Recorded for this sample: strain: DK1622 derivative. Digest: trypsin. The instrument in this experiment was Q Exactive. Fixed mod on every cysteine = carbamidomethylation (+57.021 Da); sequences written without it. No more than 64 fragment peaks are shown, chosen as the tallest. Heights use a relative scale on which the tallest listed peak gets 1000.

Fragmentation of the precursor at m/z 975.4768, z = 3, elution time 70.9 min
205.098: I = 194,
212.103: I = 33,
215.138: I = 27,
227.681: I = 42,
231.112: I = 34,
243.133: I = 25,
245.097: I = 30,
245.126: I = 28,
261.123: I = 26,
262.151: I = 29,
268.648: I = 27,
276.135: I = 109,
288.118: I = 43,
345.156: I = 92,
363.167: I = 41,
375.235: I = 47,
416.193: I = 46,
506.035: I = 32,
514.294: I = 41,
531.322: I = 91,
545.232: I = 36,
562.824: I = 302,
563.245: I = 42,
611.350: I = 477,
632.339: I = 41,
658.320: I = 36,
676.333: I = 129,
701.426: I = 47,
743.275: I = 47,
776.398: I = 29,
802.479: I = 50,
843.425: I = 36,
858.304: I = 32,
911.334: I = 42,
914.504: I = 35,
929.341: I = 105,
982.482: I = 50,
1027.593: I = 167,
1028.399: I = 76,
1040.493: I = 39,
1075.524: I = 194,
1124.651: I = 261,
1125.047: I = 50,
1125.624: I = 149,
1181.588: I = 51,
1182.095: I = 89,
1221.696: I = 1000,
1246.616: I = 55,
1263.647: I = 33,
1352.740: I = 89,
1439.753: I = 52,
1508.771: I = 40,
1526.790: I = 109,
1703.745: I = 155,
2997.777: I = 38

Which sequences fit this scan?
  GFASAELVADGEGGHSSMPPPQTAVGVLSR (very high, 99%)

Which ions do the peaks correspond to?
1221.696 = y_12, 611.350 = y_12²⁺, 562.824 = y_11²⁺, 1124.651 = y_11, 205.098 = b_2, 1075.524 = y_22²⁺, 1027.593 = y_10, 1703.745 = b_18, 676.333 = b_7, 276.135 = b_3, 1526.790 = y_15, 345.156 = b_4-H2O, 531.322 = y_5, 1182.095 = y_24²⁺ 13C, 1352.740 = y_13, 1439.753 = y_14, 1181.588 = y_24²⁺, 982.482 = y_20²⁺, 802.479 = y_8, 1125.047 = y_23²⁺, 701.426 = y_7, 375.235 = y_3, 416.193 = b_5-H2O, 288.118 = internal SAE, 563.245 = b_6, 363.167 = b_4, 514.294 = y_10²⁺, 1508.771 = y_15-H2O, 658.320 = b_7-H2O, 545.232 = b_6-H2O, 262.151 = y_2, 245.126 = y_2-NH3, 215.138 = internal EL-CO, 243.133 = internal EL

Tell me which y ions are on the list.
y2, y3, y5, y7, y8, y10, y11, y12, y13, y14, y15, y20, y22, y23 and y24.

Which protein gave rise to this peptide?
Peptidase, M20E (Gly-X carboxypeptidase) subfamily (MXAN_2289, Q1DA13), residues 243 to 272.

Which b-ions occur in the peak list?
b2, b3, b4, b6, b7 and b18.